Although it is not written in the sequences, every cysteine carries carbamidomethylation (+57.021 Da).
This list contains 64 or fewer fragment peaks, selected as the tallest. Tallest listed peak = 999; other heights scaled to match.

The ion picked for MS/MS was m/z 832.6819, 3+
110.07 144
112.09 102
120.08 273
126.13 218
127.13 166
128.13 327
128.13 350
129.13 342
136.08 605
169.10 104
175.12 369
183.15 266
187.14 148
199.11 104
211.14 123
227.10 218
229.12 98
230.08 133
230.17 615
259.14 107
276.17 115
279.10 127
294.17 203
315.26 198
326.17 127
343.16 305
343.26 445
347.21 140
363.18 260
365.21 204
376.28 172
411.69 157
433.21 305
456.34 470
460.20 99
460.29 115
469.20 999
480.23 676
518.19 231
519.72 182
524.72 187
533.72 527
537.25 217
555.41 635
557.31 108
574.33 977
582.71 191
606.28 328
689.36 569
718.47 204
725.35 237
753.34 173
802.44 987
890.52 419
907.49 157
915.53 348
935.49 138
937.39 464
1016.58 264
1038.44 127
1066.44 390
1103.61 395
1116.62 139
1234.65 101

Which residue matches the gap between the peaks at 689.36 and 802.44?
The interval measures 113.08 and matches leucine or isoleucine (L/I), residue mass 113.08.

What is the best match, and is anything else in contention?
RHADGS(ph)FS(ph)DEMSTILDNLATR 99%

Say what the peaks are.
110.07 immonium H
112.09 immonium R-NH3
120.08 immonium F
175.12 y1
229.12 int. LD
230.08 int. DN
259.14 y2-NH3
276.17 y2
294.17 b2
343.16 int. LDN
347.21 y3
365.21 b3
433.21 int. MSTI
460.29 y4
480.23 b4
518.19 b9-H3PO4²⁺
537.25 b5
557.31 y5-NH3
574.33 y5
582.71 b10-H3PO4²⁺
606.28 b6-H3PO4
689.36 y6
753.34 b7-H3PO4
802.44 y7
915.53 y8
1016.58 y9
1103.61 y10
1234.65 y11

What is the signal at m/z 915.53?
The ion y8 accounts for m/z 915.53: the last 8 residues (ILDNLATR), charge 1+.

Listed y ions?
y1, y2, y3, y4, y5, y6, y7, y8, y9, y10 and y11.

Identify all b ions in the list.
b2, b3, b4 and b5.